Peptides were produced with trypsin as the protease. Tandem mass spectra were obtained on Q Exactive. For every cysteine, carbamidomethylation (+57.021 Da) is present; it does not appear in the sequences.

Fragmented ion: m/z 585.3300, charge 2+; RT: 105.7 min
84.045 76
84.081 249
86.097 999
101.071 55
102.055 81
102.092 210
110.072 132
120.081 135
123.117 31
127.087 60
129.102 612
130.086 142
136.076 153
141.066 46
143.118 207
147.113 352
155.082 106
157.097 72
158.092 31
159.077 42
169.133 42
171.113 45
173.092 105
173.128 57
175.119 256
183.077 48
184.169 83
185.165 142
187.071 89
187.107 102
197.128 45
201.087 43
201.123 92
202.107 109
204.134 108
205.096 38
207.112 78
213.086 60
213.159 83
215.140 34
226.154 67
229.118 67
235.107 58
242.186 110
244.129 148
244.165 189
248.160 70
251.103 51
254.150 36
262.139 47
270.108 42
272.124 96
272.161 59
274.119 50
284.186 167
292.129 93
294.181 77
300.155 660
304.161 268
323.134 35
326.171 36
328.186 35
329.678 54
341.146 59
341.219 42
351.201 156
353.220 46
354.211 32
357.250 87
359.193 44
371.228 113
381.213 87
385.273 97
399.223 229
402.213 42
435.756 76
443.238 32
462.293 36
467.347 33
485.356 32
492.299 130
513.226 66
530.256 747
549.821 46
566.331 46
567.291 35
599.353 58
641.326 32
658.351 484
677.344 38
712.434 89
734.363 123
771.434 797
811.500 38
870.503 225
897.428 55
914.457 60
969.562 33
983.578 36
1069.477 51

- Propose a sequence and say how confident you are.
  ADLVLKPEER
Assignment confidence: near certain, 99%

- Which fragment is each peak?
    84.05 E-H2O immonium
  84.08 K-NH3 immonium
  86.10 L/I immonium
  102.06 E immonium
  158.09 y(1)-NH3
  159.08 a(2)
  175.12 y(1)
  185.17 internal-LV-CO
  187.07 b(2)
  201.12 internal-DL-CO
  213.16 internal-LV
  226.15 internal-KP
  229.12 internal-DL
  242.19 internal-LK
  272.16 a(3)
  300.16 b(3)
  304.16 y(2)
  328.19 internal-DLV
  329.68 y(5) 2+
  371.23 a(4)
  381.21 b(4)-H2O
  399.22 b(4)
  435.76 y(7) 2+
  492.30 y(8) 2+
  513.23 y(4)-NH3
  530.26 y(4)
  641.33 y(5)-NH3
  658.35 y(5)
  771.43 y(6)
  870.50 y(7)
  983.58 y(8)

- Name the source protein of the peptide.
  Titin isoform X1 (ttn.1, A0AC58GHJ4), residues 8001 to 8010.

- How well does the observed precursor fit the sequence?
  The theoretical value, m/z 585.3299, yields a relative error of +0.2 ppm.

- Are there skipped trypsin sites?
  Count: 0.